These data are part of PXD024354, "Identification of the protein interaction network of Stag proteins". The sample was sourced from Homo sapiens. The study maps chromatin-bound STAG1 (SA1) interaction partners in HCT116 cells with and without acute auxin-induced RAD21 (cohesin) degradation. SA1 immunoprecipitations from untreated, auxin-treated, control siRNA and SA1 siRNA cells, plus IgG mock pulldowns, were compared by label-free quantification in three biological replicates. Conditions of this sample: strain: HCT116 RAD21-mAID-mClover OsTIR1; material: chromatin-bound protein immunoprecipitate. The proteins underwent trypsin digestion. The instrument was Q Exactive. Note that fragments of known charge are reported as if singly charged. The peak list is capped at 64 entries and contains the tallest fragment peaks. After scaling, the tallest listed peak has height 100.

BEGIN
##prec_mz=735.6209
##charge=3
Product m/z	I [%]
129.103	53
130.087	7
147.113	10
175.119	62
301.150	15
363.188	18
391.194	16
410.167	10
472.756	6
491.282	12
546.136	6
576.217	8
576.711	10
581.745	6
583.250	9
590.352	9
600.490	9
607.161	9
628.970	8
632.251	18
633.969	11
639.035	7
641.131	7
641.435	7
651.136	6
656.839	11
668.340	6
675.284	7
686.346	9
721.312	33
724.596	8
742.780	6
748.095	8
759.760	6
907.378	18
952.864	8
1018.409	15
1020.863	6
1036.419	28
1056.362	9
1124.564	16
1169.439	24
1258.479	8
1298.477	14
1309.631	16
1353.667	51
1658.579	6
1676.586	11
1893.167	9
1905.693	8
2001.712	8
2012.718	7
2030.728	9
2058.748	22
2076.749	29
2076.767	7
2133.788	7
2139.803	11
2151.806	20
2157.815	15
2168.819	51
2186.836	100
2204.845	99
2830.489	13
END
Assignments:
ion	m/z
p	2204.85
y1	175.12
y7	721.31
y20	2076.75
y10	1036.42
b11	1169.44
y20-18	2058.75
y9	907.38
y3	391.19
b3	301.15
y10-18	1018.41
b12	1298.48
y16	1676.59
b11-17^2	576.71
b20	2030.73
y19-18	2001.71
y18^2	952.86
b11-18^2	576.22
b20-18	2012.72
y16-18	1658.58
b14^2	742.78
Possible sequences:
1. KGDVEGSQSQDEGEGSGESER plus a calcium ion in place of two protons (+37.947 Da), site not determined (prob. 40%)
Neutral mass: 2203.841 Da